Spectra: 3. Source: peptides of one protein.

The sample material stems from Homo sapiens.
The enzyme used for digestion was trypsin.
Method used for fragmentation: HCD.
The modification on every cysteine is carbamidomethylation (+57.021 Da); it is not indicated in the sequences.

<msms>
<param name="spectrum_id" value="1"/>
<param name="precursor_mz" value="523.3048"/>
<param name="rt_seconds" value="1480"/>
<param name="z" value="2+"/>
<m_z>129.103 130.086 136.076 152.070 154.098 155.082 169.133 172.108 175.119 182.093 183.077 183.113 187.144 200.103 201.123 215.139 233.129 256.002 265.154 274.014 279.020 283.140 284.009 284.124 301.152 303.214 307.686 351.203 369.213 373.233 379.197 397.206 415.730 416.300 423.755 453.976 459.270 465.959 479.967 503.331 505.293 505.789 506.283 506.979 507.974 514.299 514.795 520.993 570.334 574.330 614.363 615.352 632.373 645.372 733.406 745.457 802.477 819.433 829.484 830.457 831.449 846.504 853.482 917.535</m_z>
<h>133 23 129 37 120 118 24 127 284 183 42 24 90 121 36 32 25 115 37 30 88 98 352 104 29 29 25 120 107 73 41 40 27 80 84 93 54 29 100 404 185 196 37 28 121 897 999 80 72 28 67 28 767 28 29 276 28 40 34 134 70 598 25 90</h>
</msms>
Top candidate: QATIESLKR, high, 99%
Peak labels:
| m/z | ion |
|---|---|
| 514.795 | precursor-NH3++ |
| 514.299 | precursor-H2O++ |
| 632.373 | y5+ |
| 846.504 | y7+ |
| 503.331 | y4+ |
| 175.119 | y1+ |
| 745.457 | y6+ |
| 182.093 | b2-H2O+ |
| 172.108 | a2+ |
| 200.103 | b2+ |
| 284.124 | b3-NH3+ |
| 283.140 | b3-H2O+ |
| 917.535 | y8+ |
| 187.144 | internal TI-CO |
| 423.755 | y7++ |
| 416.300 | y3+ |
| 373.233 | y6++ |
| 614.363 | y5-H2O+ |
| 459.270 | y8++ |
| 183.077 | b2-NH3+ |
| 397.206 | b4-NH3+ |
| 201.123 | internal SL |
| 829.484 | y7-NH3+ |
| 215.139 | internal TI |
| 301.152 | b3+ |
| 303.214 | y2+ |
| 615.352 | y5-NH3+ |
| 853.482 | b8-H2O+ |
| 307.686 | y5-H2O++ |
| 183.113 | internal SL-H2O |

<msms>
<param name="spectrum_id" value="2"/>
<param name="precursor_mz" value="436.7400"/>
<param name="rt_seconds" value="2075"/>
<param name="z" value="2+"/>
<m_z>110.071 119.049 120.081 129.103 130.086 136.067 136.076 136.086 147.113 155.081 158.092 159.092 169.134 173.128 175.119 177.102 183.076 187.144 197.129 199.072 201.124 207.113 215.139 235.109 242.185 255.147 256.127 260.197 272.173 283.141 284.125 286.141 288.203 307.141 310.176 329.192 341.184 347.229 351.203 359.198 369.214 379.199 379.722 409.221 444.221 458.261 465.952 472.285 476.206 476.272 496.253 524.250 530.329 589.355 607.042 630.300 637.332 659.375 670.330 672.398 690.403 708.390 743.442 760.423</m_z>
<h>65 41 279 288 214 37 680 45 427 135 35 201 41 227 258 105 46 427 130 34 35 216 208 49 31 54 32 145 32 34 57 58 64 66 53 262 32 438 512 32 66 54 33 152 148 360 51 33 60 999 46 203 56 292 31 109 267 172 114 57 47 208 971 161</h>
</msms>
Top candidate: [Gln->pyro-Glu]-QATIESLK, high, 99%
Peak labels:
| m/z | ion |
|---|---|
| 476.272 | y4+ |
| 347.229 | y3+ |
| 147.113 | y1+ |
| 458.261 | y4-H2O+ |
| 589.355 | y5+ |
| 129.103 | y1-H2O+ |
| 130.086 | y1-NH3+ |
| 260.197 | y2+ |
| 155.081 | a2+ |
| 284.125 | b3+ |
| 672.398 | y6-H2O+ |
| 379.199 | b4-H2O+ |
| 690.403 | y6+ |
| 183.076 | b2+ |
| 256.127 | a3+ |
| 242.185 | y2-H2O+ |

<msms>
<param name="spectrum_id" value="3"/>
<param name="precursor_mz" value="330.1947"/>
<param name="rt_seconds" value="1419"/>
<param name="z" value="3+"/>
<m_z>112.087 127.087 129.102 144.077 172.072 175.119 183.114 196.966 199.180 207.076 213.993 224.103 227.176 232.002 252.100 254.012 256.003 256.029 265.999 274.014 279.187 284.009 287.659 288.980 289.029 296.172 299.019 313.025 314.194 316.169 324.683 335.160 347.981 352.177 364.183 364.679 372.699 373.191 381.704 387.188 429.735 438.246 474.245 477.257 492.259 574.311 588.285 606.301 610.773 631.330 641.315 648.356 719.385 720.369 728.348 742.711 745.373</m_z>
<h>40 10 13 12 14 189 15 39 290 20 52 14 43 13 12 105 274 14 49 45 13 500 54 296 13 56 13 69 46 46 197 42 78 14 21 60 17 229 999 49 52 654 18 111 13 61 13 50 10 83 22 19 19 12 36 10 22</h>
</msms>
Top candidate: LINGPYRR, high, 99%
Peak labels:
| m/z | ion |
|---|---|
| 381.704 | y6++ |
| 438.246 | y7++ |
| 199.180 | a2+ |
| 373.191 | y6-NH3++ |
| 324.683 | y5++ |
| 175.119 | y1+ |
| 477.257 | y3-NH3+ |
| 631.330 | y5-NH3+ |
| 574.311 | y4-NH3+ |
| 296.172 | y4++ |
| 287.659 | y4-NH3++ |
| 429.735 | y7-NH3++ |
| 316.169 | y5-NH3++ |
| 314.194 | y2-NH3+ |
| 227.176 | b2+ |
| 112.087 | imm(R-NH3) |
| 745.373 | y6-NH3+ |
| 648.356 | y5+ |
| 474.245 | internal GPYR |
| 172.072 | internal NG |
| 144.077 | internal NG-CO |

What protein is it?
Transcription elongation factor A N-terminal and central domain-containing protein 2 (TCEANC2, Q96MN5).

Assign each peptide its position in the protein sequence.
QATIESLK (27-34), QATIESLKR (27-35), LINGPYRR (166-173).

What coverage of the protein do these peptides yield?
Residue count: 17 covered of 208 total (8%).